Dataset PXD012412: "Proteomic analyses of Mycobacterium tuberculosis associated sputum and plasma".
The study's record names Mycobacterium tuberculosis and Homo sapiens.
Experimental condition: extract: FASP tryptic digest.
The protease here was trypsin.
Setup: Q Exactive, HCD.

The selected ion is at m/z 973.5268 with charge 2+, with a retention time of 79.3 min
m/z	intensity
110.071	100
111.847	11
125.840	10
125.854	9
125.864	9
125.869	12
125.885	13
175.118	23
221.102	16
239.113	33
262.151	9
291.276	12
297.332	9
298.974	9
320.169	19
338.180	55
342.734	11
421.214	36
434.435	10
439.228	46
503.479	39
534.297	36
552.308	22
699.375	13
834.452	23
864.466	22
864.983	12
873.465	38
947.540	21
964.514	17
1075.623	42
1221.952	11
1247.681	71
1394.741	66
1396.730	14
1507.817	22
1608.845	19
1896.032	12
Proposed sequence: SLHTLFGDKLC(pam)TVATLR
Conf.: 70%
What each peak is:
| m/z | ion |
|---|---|
| 110.071 | H immonium |
| 175.118 | y1 |
| 221.102 | int HT-H2O |
| 239.113 | int HT |
| 320.169 | b3-H2O |
| 338.180 | b3 |
| 421.214 | b4-H2O |
| 439.228 | b4 |
| 534.297 | b5-H2O |
| 552.308 | b5 |
| 699.375 | b6 |
| 834.452 | y7 |
| 864.466 | y15-H2O++ |
| 873.465 | y15++ |
| 947.540 | y8 |
| 964.514 | precursor-H2O++ |
| 1075.623 | y9 |
| 1247.681 | y11 |
| 1394.741 | y12 |
| 1507.817 | y13 |